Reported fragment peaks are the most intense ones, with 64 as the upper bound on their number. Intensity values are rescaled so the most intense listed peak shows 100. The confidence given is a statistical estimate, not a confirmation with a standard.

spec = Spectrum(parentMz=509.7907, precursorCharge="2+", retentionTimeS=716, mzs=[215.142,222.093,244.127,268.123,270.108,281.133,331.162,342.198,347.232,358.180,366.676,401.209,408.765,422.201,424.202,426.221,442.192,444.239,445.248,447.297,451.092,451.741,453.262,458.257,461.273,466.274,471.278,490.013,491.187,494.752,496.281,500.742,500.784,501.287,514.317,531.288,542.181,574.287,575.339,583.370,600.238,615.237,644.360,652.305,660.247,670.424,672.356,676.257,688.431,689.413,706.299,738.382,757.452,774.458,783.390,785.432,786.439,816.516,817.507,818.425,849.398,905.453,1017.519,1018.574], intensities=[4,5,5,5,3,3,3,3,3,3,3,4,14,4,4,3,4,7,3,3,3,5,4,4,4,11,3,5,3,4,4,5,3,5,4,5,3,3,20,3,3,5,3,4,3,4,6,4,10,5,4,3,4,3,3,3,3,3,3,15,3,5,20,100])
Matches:
* SDKIEVLSK | secure, 99%
Modifications: none
Elemental formula: C44H79N11O16
Calculated mass: 1017.5706 Da
Intensity explained: 49%
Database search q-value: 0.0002
Protein match: Phosphoglycerate kinase (pgk, B2UKW8)
Precursor neutral mass: 1017.567 Da
Cleavage: one end was not made by the enzyme
Order taken from the database: E5-V6, S8-K9
Annotation: 347.232 = y3, 575.339 = y5, 688.431 = y6, 816.516 = y7, 408.765 = y7 2+, 466.274 = y8 2+, 331.162 = b3, 444.239 = b4, 672.356 = b6, 785.432 = b7, 215.142 = y4-NH3 2+, 670.424 = y6-H2O, 644.360 = a6, 500.784 = p-H2O 2+, 501.287 = p-NH3 2+, 1018.574 = p

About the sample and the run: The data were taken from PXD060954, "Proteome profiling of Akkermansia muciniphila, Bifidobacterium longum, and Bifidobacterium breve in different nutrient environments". organism=Akkermansia muciniphila ATCC BAA-835. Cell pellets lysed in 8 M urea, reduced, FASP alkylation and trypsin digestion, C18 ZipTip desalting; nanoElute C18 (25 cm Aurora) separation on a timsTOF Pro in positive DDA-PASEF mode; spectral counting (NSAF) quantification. Conditions of this sample: strain: ATCC BAA-835; treatment: monoculture; medium: BHI base medium; material: cell pellet; time: 24 h. Proteolytic enzyme: trypsin. Which instrument? timsTOF Pro.